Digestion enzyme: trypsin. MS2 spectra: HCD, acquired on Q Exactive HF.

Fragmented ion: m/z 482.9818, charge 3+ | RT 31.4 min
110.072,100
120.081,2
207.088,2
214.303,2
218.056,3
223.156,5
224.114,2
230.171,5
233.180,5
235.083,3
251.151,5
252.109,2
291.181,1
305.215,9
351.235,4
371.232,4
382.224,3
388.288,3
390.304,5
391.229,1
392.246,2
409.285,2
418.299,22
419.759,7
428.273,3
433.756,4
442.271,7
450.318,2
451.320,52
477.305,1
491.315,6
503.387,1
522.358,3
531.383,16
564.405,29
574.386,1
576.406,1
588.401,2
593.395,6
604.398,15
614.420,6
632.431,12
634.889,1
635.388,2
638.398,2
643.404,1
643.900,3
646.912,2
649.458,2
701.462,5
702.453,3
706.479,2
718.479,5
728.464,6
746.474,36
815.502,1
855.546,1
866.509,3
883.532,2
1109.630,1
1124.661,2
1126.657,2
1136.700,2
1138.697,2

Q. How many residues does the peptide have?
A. Residues: 7.

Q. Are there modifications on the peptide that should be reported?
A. Yes; a TMTpro tag on the N-terminus and a TMTpro tag on K7.

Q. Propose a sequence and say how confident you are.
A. [+304.2071]-LLTNHLK[+304.2071]
Chance of being right: 0.99
Other possibilities: nothing close

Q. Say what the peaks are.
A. 451.32 (y1+) | 564.41 (y2+) | 701.46 (y3+) | 351.24 (y3++) | 815.50 (y4+) | 418.30 (b1+) | 531.38 (b2+) | 632.43 (b3+) | 746.47 (b4+) | 883.53 (b5+) | 442.27 (b5++) | 614.42 (b3-H2O+) | 728.46 (b4-H2O+) | 866.51 (b5-NH3+) | 433.76 (b5-NH3++) | 390.30 (a1+) | 503.39 (a2+) | 718.48 (a4+) | 477.31 (p-NH3+++) | 223.16 (HL-CO internal) | 224.11 (NH-CO internal) | 251.15 (HL internal) | 252.11 (NH internal) | 110.07 (Imm-H) | 305.22 (tag ion)

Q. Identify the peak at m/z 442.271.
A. The peak at m/z 442.271 belongs to b5++, i.e. the first 5 residues (LLTNH), charge 2+.